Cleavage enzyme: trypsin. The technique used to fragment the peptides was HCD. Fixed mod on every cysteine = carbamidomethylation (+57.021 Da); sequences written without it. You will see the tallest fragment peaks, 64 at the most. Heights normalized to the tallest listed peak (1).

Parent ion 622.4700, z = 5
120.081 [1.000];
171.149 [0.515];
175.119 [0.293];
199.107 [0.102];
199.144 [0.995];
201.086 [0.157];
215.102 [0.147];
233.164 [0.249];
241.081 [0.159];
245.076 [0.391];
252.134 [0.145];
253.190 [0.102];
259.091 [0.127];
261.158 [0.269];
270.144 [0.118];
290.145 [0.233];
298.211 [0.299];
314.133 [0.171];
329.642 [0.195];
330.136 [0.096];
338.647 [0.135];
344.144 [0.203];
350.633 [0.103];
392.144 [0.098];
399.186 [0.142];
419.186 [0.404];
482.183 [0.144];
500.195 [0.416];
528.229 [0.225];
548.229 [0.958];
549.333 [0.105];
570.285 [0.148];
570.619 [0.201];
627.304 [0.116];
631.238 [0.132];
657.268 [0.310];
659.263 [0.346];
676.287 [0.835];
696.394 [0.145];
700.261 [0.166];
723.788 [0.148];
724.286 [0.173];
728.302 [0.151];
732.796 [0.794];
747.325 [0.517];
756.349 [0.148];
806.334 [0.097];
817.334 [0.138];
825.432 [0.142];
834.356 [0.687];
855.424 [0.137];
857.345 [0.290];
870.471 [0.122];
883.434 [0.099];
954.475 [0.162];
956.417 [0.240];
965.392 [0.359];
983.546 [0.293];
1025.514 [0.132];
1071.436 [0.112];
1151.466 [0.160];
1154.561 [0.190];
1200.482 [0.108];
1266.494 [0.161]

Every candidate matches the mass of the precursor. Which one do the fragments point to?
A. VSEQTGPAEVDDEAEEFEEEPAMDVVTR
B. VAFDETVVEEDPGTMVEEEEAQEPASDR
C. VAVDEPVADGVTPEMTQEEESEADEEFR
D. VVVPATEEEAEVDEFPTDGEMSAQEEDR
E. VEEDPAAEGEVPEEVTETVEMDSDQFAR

Choose D, VVVPATEEEAEVDEFPTDGEMSAQEEDR.

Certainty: 0.90
Fragment assignments:
120.081,imm. F
199.144,b2
548.229,y4
676.287,y5
732.796,y13^2+
834.356,y7
747.325,y6
171.149,a2
500.195,int PTDGE
419.186,y3
245.076,int DE
965.392,y8
659.263,y5-NH3
657.268,int PATEEE
298.211,b3
175.119,y1
290.145,y2
528.229,int PATEE
344.144,int EVD
329.642,y5-H2O^2+
1154.561,b11
724.286,y13-NH3^2+
314.133,int PTD
954.475,b9
1266.494,y11
1151.466,y10
241.081,int EE-H2O
201.086,int EA
723.788,y13-H2O^2+
215.102,int VD
252.134,int PAT-H2O
696.394,b7
399.186,int PATE
825.432,b8
817.334,y7-NH3
338.647,y5^2+
631.238,int PTDGEM
1025.514,b10
259.091,int EE
270.144,int PAT
549.333,b6-H2O
199.107,int PT
392.144,int DEF
806.334,y14^2+
330.136,y5-NH3^2+